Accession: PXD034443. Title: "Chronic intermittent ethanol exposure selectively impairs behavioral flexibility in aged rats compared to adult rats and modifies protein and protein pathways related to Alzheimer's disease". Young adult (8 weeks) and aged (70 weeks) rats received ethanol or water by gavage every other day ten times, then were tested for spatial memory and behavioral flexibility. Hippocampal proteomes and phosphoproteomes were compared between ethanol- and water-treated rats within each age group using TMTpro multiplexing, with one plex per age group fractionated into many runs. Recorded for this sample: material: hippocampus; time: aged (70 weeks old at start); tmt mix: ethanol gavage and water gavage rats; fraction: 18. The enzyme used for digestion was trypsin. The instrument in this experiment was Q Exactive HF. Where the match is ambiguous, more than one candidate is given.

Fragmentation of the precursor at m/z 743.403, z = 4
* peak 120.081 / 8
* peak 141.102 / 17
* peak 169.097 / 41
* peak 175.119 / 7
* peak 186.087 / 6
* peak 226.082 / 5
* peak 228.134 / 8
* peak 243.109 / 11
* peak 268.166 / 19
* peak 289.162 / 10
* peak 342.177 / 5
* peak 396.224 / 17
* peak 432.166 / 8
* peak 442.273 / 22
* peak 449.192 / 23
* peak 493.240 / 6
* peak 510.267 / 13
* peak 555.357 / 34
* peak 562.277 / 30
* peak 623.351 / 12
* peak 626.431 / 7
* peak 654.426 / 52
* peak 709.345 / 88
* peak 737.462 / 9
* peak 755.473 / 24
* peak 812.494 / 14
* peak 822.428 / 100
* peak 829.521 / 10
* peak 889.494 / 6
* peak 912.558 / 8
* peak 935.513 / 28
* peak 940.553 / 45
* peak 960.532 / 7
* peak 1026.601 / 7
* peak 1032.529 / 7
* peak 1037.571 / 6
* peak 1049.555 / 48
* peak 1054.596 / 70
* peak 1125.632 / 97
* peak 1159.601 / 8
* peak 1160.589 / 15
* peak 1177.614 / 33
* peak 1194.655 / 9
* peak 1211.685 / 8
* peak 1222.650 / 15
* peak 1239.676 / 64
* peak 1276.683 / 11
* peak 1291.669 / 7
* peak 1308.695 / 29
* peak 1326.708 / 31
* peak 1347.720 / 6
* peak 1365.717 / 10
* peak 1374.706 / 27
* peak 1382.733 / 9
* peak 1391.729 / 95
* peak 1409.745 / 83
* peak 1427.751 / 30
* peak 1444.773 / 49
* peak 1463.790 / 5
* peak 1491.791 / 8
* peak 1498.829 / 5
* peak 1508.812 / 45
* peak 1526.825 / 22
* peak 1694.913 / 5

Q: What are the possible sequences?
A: [TMTpro]-HLVTGQNANSTVPAVQNLLFLC[Carbamidomethyl]GGR, near certain, 99%

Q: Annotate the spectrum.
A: {"immonium F": 120.081, "int PA-CO": 141.102, "int PA": 169.097, "y1": 175.119, "int GQ": 186.087, "int VQ": 228.134, "int QN": 243.109, "int VPA": 268.166, "y3": 289.162, "int VQN": 342.177, "int PAVQ": 396.224, "y4-NH3": 432.166, "b1": 442.273, "y4": 449.192, "int PAVQN": 510.267, "b2": 555.357, "y5": 562.277, "int PAVQNL": 623.351, "a3": 626.431, "b3": 654.426, "y6": 709.345, "b4-H2O": 737.462, "b4": 755.473, "b5": 812.494, "y7": 822.428, "a6": 912.558, "y8": 935.513, "b6": 940.553, "a7": 1026.601, "y9-NH3": 1032.529, "b7-NH3": 1037.571, "y9": 1049.555, "b7": 1054.596, "b8": 1125.632, "y10-NH3": 1160.589, "y10": 1177.614, "a9": 1211.685, "b9-NH3": 1222.650, "b9": 1239.676, "y11": 1276.683, "b10-H2O": 1308.695, "b10": 1326.708, "y12": 1347.720, "b11-H2O": 1409.745, "b11": 1427.751, "y13": 1444.773, "a12": 1498.829, "b12-H2O": 1508.812, "b12": 1526.825, "b14": 1694.913}